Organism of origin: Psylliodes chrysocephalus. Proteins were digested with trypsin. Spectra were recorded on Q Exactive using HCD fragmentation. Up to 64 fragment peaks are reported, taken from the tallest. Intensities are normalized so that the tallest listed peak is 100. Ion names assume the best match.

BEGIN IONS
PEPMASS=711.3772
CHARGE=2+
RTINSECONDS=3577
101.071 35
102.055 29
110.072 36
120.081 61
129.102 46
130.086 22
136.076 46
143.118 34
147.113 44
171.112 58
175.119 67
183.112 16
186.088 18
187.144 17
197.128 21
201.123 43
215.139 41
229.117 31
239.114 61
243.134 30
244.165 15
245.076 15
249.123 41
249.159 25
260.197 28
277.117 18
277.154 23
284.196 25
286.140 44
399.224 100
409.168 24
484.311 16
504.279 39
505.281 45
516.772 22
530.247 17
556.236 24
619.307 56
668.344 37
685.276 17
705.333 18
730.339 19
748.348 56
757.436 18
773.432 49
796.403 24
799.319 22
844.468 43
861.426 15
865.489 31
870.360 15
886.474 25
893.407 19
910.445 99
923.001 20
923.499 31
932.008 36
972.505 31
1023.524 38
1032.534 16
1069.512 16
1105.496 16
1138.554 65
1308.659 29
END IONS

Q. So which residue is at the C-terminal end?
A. The residue is lysine (K).

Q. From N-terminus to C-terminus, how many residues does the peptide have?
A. 12 residues long.

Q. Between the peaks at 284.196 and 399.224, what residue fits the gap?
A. They sit 115.028 apart, and that matches aspartate (D) (residue mass 115.027).

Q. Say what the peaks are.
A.
m/z 101.071: imm Q
m/z 129.102: y1-H2O
m/z 130.086: y1-NH3
m/z 136.076: imm Y
m/z 143.118: a2
m/z 147.113: y1
m/z 171.112: b2
m/z 260.197: y2
m/z 284.196: b3
m/z 286.140: int GLD
m/z 399.224: b4
m/z 505.281: y4
m/z 668.344: y5
m/z 796.403: y6
m/z 910.445: y7
m/z 1023.524: y8
m/z 1138.554: y9
m/z 1308.659: y11

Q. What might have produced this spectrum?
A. LGLDINQYNMLK (confidence 99%)